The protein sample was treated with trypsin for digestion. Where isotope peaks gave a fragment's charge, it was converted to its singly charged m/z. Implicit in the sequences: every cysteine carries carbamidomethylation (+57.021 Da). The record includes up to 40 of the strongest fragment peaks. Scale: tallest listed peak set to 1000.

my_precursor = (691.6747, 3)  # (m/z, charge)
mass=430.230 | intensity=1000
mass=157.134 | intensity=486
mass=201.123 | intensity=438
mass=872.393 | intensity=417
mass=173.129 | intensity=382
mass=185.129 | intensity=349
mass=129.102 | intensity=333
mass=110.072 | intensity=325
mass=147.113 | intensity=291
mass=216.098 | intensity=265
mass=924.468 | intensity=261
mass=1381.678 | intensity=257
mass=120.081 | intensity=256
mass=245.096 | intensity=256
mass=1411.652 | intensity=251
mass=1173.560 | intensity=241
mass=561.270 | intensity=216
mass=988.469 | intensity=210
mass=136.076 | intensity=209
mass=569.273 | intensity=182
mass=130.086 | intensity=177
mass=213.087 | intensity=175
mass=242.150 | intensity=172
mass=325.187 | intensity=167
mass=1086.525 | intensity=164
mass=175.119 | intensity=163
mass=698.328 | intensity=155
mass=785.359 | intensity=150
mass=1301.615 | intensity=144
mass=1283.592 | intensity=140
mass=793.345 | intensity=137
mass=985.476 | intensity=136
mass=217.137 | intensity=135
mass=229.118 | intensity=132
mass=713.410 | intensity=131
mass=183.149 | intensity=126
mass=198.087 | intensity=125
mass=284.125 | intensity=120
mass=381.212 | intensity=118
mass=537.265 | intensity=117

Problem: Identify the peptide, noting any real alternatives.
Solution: LANTMLQQSTISSHMPGEK [0.99]

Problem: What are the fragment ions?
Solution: 147.113 is y1; 430.230 is y4; 561.270 is y5; 698.328 is y6; 785.359 is y7; 872.393 is y8; 985.476 is y9; 1086.525 is y10; 1173.560 is y11; 1301.615 is y12; 185.129 is b2; 129.102 is y1-18; 130.086 is y1-17; 1411.652 is y13-18; 157.134 is a2; 173.129 is IS-28 internal; 198.087 is NT-18 internal; 201.123 is IS internal; 216.098 is NT internal; 242.150 is LQ internal; 284.125 is PGE internal; 110.072 is immonium H